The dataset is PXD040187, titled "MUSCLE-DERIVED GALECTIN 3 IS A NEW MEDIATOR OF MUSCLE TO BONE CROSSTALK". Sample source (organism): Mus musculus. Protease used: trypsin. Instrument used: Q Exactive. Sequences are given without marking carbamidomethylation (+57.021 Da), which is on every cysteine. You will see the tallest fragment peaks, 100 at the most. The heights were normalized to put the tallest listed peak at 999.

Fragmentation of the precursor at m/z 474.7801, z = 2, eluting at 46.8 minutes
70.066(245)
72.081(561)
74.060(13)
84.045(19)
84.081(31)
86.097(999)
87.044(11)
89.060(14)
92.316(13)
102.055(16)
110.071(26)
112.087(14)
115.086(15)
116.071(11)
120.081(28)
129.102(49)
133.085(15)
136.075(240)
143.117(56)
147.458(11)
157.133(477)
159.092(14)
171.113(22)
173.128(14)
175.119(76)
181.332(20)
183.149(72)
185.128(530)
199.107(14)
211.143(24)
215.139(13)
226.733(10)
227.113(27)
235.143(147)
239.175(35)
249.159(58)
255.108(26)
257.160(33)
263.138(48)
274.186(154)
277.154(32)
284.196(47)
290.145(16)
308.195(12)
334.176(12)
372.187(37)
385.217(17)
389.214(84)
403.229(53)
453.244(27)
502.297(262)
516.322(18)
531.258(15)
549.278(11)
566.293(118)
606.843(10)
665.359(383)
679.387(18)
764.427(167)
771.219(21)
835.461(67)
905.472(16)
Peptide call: LAVYIDRV
Match probability: 99%
Modifications: none
Elemental formula: C44H73N11O12
Intensity explained: 79%
Bonds covered: 6 of 7
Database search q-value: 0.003
Measured neutral mass: 947.546 Da
Peptide ends: one end was not made by the enzyme
Assignments: 274.186 is y2 +RV, 389.214 is y3 +D, 502.297 is y4 +I, 665.359 is y5 +Y, 764.427 is y6 +V, 835.461 is y7 +A, 185.128 is b2 +LA, 284.196 is b3 +V, 257.160 is y2-NH3, 372.187 is y3-NH3, 157.133 is a2, 143.117 is int AV-CO, 171.113 is int AV, 235.143 is int VY-CO, 249.159 is int YI-CO, 263.138 is int VY, 277.154 is int YI, 334.176 is int AVY, 385.217 is int IDR, 72.081 is Imm-V, 86.097 is Imm-L/I, 112.087 is Imm-R-NH3, 136.075 is Imm-Y